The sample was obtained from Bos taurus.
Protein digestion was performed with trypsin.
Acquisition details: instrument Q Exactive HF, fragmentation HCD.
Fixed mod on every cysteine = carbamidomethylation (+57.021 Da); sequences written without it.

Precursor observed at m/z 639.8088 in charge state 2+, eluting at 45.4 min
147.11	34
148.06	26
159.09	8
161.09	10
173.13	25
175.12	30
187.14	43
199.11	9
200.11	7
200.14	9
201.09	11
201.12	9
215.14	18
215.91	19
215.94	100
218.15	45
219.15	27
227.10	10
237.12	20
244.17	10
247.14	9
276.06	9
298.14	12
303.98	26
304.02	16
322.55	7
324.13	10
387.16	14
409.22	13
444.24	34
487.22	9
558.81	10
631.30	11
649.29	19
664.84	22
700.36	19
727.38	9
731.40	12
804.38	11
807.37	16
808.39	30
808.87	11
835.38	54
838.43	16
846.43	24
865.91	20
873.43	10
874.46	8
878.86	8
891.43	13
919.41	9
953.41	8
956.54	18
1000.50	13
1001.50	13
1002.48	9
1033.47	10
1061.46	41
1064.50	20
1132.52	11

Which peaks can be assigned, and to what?
147.11 -> y1; 218.15 -> y2; 444.24 -> y4; 387.16 -> b3; 649.29 -> b5; 835.38 -> b6; 1061.46 -> b8; 1132.52 -> b9; 200.14 -> y2-H2O; 201.12 -> y2-NH3; 874.46 -> y7-H2O; 1033.47 -> a8; 631.30 -> prec-NH3^2+; 298.14 -> internal PEA; 159.09 -> imm. W

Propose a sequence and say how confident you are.
RDDVYWPEAK [0.99]

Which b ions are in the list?
b3, b5, b6, b8 and b9.

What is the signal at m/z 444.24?
m/z 444.24 is identified as y4, representing the last 4 residues (PEAK), charge 1+.